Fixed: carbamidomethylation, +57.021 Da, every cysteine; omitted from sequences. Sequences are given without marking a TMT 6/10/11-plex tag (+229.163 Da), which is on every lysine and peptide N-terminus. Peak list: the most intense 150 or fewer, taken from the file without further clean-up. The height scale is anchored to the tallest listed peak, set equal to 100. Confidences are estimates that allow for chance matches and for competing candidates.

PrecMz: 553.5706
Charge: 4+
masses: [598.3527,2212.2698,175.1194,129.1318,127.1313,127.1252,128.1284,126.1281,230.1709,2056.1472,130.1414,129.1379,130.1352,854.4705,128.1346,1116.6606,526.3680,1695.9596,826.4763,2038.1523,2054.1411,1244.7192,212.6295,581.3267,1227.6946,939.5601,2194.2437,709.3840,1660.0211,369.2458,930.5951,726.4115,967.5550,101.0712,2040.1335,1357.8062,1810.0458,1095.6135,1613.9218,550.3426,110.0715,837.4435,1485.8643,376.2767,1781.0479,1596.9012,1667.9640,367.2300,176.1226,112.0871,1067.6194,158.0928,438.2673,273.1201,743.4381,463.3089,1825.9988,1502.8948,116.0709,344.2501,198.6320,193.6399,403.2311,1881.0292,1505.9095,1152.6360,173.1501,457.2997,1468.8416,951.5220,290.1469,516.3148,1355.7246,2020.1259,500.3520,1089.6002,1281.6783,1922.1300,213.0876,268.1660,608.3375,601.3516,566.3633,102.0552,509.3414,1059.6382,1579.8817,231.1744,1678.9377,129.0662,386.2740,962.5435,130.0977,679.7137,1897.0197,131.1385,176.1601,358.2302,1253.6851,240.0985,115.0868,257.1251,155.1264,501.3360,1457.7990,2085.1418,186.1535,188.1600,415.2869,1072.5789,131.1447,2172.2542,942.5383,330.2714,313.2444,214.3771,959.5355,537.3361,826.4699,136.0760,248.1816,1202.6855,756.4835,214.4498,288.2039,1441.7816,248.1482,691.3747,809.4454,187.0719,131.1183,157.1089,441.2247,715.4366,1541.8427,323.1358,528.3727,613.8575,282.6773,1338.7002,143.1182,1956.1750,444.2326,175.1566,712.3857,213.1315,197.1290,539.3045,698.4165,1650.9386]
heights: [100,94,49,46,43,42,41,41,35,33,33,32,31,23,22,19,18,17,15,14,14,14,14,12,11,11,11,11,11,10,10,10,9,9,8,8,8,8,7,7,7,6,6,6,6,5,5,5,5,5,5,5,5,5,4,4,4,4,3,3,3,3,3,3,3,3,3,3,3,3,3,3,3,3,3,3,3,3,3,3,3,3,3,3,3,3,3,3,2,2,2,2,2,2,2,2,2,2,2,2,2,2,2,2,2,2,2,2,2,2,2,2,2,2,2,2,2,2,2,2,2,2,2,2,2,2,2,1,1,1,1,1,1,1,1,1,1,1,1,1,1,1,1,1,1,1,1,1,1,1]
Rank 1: RPDQQLQGEGKIIDR (prob. 99%)
Molecular formula: C89[13C]8H165N27[15N]2O29 | Theoretical neutral mass: 2210.2537 Da | Precursor error: -0.2 ppm | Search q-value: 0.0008 | Source protein: SERPINE1 mRNA-binding protein 1 (SERBP1, Q8NC51) | Location: 112-126 | Protein's organism: Homo sapiens | Measured neutral mass: 2210.253 Da | Stretches of unproven order: P2-D3
Identified fragments:
101.0712 → imm(Q)
102.0552 → imm(E)
112.0871 → imm(R-NH3)
126.1281 → reporter
127.1252 → reporter
127.1313 → reporter
128.1284 → reporter
128.1346 → reporter
129.1318 → reporter
129.1379 → reporter
130.1352 → reporter
130.1414 → reporter
131.1385 → reporter
131.1447 → reporter
157.1089 → y1-H2O
158.0928 → y1-NH3
175.1194 → y1
176.1226 → y1 isotope
187.0719 → internal GE
193.6399 → b1++
213.0876 → internal PD
230.1709 → cleaved tag
231.1744 → cleaved tag isotope
257.1251 → internal QQ
273.1201 → y2-NH3
290.1469 → y2
386.2740 → b1
403.2311 → y3
415.2869 → internal GK
516.3148 → y4
528.3727 → internal GKI
539.3045 → b7-H2O++
581.3267 → b3-NH3
598.3527 → b3
601.3516 → internal GEGK
613.8575 → y9-H2O++
698.4165 → a4
709.3840 → b4-NH3
726.4115 → b4
743.4381 → y11++
826.4763 → a5
837.4435 → b5-NH3
854.4705 → b5
930.5951 → y6
939.5601 → a6
967.5550 → b6
1059.6382 → y7
1067.6194 → a7
1095.6135 → b7
1116.6606 → y8
1152.6360 → b8
1227.6946 → y9-NH3
1244.7192 → y9
1253.6851 → a9
1281.6783 → b9
1338.7002 → b10
1357.8062 → y10
1468.8416 → y11-NH3
1485.8643 → y11
1596.9012 → y12-NH3
1613.9218 → y12
1667.9640 → a11
1678.9377 → b11-NH3
1695.9596 → b11
1825.9988 → y14
1922.1300 → b13
2020.1259 → b14-NH3

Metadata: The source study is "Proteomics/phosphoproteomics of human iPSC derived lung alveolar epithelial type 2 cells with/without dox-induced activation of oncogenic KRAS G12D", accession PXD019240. Sample: Homo sapiens. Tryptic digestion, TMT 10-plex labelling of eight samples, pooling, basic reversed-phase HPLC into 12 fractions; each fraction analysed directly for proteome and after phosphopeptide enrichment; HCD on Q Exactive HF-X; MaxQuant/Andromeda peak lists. Digestion: trypsin. Data were collected on Q Exactive HF-X. Note that fragments of known charge are reported as if singly charged.